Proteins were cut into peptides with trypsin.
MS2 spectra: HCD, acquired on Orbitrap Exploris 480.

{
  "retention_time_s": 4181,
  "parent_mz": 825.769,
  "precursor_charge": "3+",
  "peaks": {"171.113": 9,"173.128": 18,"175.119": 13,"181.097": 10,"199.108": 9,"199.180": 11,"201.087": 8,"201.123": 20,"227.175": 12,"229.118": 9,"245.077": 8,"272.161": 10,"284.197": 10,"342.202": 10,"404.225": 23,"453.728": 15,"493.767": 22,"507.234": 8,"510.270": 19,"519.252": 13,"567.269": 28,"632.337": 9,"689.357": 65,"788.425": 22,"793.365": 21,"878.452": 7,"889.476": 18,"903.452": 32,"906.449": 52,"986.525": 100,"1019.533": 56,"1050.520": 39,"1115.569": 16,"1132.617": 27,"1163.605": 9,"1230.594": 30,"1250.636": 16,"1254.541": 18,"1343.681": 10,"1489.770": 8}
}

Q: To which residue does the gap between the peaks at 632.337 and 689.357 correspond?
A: The distance between the peaks is 57.020, which fits the residue mass of glycine (G), 57.021.

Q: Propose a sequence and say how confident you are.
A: ALMHNPEILLLDEPTVGLDASAR 99%

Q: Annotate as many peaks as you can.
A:
175.119 → y1
404.225 → y4
519.252 → y5
632.337 → y6
689.357 → y7
788.425 → y8
889.476 → y9
986.525 → y10
493.767 → y10++
1115.569 → y11
1230.594 → y12
1343.681 → y13
567.269 → b5
793.365 → b7
906.449 → b8
453.728 → b8++
1019.533 → b9
510.270 → b9++
1132.617 → b10
1489.770 → b13
878.452 → a8
171.113 → internal-GL
181.097 → internal-PT-H2O
199.108 → internal-PT
199.180 → internal-IL-CO
227.175 → internal-IL
229.118 → internal-LD
245.077 → internal-DE
342.202 → internal-LLD
Likely co-fragmented peptide: SLAESLFGDENSLIR (2+, m/z 825.92): b2 201.123, b3 272.161, y8 903.452, y9 1050.520, y10 1163.605, y11 1250.636